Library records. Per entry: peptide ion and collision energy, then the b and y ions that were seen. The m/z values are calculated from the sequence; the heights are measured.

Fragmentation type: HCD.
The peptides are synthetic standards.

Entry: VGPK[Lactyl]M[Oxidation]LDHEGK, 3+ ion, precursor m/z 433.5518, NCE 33
147.11 (100) <y1>
157.10 (15) <b2>
204.13 (36) <y2>
235.62 (4) <y4++>
254.15 (5) <b3>
333.18 (19) <y3>
454.27 (8) <b4>
470.24 (18) <y4>
523.25 (8) <y8++>
548.26 (5) <b9++>
571.78 (13) <y9++>
585.26 (14) <y5>
600.29 (10) <y10++>
698.35 (14) <y6>
845.38 (11) <y7>
1045.50 (8) <y8>

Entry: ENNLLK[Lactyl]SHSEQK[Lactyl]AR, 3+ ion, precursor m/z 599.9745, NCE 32
175.12 (38) <y1>
244.09 (22) <b2>
246.16 (6) <y2>
358.14 (19) <b3>
436.23 (1) <b7++>
446.27 (3) <y3>
464.24 (23) <y7++>
471.22 (5) <b4>
507.75 (42) <y8++>
574.33 (7) <y4>
584.30 (24) <b5>
607.81 (85) <y9++>
664.35 (100) <y10++>
703.37 (11) <y5>
720.89 (31) <y11++>
777.92 (25) <y12++>
790.41 (39) <y6>
834.94 (4) <y13++>
871.45 (4) <b7>
927.46 (9) <y7>
1014.50 (45) <y8>
1214.61 (6) <y9>
1327.70 (4) <y10>

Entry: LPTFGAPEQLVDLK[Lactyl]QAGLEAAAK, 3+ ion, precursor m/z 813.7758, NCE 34
147.11 (24) <y1>
211.14 (10) <b2>
218.15 (37) <y2>
289.19 (27) <y3>
312.19 (5) <b3>
330.19 (3) <y7++>
360.22 (41) <y4>
459.26 (6) <b4>
489.27 (29) <y5>
516.28 (7) <b5>
529.80 (8) <y10++>
587.32 (64) <b6>
602.35 (16) <y6>
659.37 (84) <y7>
730.41 (100) <y8>
791.43 (4) <b14++>
858.47 (82) <y9>
941.47 (94) <b9>
1040.55 (11) <b19++>
1054.56 (49) <b10>
1058.58 (57) <y10>
1153.63 (18) <b11>
1171.67 (15) <y11>
1268.65 (52) <b12>
1286.70 (54) <y12>
1381.74 (27) <b13>
1385.76 (11) <y13>

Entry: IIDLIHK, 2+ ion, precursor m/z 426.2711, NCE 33
147.11 (28) <y1>
227.18 (22) <b2>
284.17 (99) <y2>
342.20 (24) <b3>
369.73 (7) <y6++>
397.26 (37) <y3>
510.34 (23) <y4>
625.37 (100) <y5>
738.45 (48) <y6>

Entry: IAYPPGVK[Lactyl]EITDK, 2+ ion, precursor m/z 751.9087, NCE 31
147.11 (10) <y1>
185.13 (14) <b2>
262.14 (3) <y2>
348.19 (5) <b3>
363.19 (4) <y3>
445.24 (2) <b4>
452.75 (1) <y7++>
476.27 (3) <y4>
481.26 (1) <y8++>
529.79 (23) <y9++>
578.32 (100) <y10++>
605.31 (2) <y5>
659.85 (2) <y11++>
805.43 (3) <y6>
898.50 (1) <b8>
904.50 (1) <y7>
961.52 (4) <y8>
1027.55 (2) <b9>
1058.57 (19) <y9>
1155.63 (20) <y10>
1318.69 (1) <y11>
1389.73 (2) <y12>

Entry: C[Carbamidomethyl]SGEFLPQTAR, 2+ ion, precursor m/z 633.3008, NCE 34
175.12 (12) <y1>
246.16 (2) <y2>
248.07 (16) <b2>
286.66 (4) <y5++>
305.09 (15) <b3>
347.20 (4) <y3>
434.13 (11) <b4>
475.26 (3) <y4>
572.32 (100) <y5>
581.20 (3) <b5>
685.40 (27) <y6>
832.47 (40) <y7>
961.51 (12) <y8>
1018.53 (42) <y9>
1105.56 (14) <y10>

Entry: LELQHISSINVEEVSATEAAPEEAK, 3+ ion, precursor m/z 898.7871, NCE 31
147.11 (21) <y1>
218.15 (4) <y2>
243.13 (27) <b2>
311.17 (2) <b5++>
356.22 (9) <b3>
454.75 (4) <b8++>
568.31 (24) <b10++>
573.29 (100) <y5>
617.84 (22) <b11++>
644.33 (37) <y6>
682.36 (13) <b12++>
715.36 (60) <y7>
734.42 (13) <b6>
746.89 (6) <b13++>
780.38 (14) <y15++>
796.42 (3) <b14++>
837.40 (13) <y16++>
844.40 (1) <y8>
908.48 (4) <b8>
945.45 (50) <y9>
1016.49 (3) <y10>
1021.57 (5) <b9>
1103.52 (16) <y11>
1135.61 (23) <b10>
1226.61 (10) <y23++>
1234.68 (29) <b11>
1331.63 (2) <y13>
1363.72 (7) <b12>
1492.76 (21) <b13>
1678.86 (2) <b15>

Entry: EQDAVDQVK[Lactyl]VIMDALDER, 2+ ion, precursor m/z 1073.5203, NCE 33
175.12 (63) <y1>
258.11 (28) <b2>
304.16 (100) <y2>
373.14 (22) <b3>
444.17 (15) <b4>
531.27 (76) <y9++>
543.24 (8) <b5>
658.27 (5) <b6>
786.33 (6) <b7>
885.39 (7) <b8>
1261.65 (38) <y10>
1360.71 (13) <y11>

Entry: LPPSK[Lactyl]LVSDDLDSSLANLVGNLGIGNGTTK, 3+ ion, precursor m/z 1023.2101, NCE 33
147.11 (7) <y1>
211.14 (11) <b2>
248.16 (10) <y2>
298.18 (1) <b5++>
349.21 (4) <y3>
395.23 (4) <b4>
404.25 (1) <b7++>
406.23 (13) <y4>
447.77 (2) <b8++>
520.27 (11) <y5>
562.80 (4) <b10++>
577.29 (55) <y6>
595.34 (29) <b5>
619.34 (9) <b11++>
676.85 (6) <b12++>
690.38 (15) <y7>
708.43 (30) <b6>
720.37 (7) <b13++>
747.40 (66) <y8>
763.88 (3) <b14++>
807.50 (81) <b7>
855.94 (3) <b16++>
860.48 (18) <y9>
894.53 (9) <b8>
912.96 (15) <b17++>
969.51 (18) <b18++>
974.53 (19) <y10>
1009.56 (7) <b9>
1031.55 (100) <y11>
1104.57 (2) <b21++>
1124.58 (38) <b10>
1130.62 (61) <y12>
1237.67 (11) <b11>
1243.70 (10) <y13>
1352.69 (13) <b12>
1357.74 (21) <y14>
1428.78 (27) <y15>
1439.73 (7) <b13>
1526.76 (9) <b14>
1541.86 (2) <y16>
1639.84 (3) <b15>
1710.88 (3) <b16>
1824.92 (2) <b17>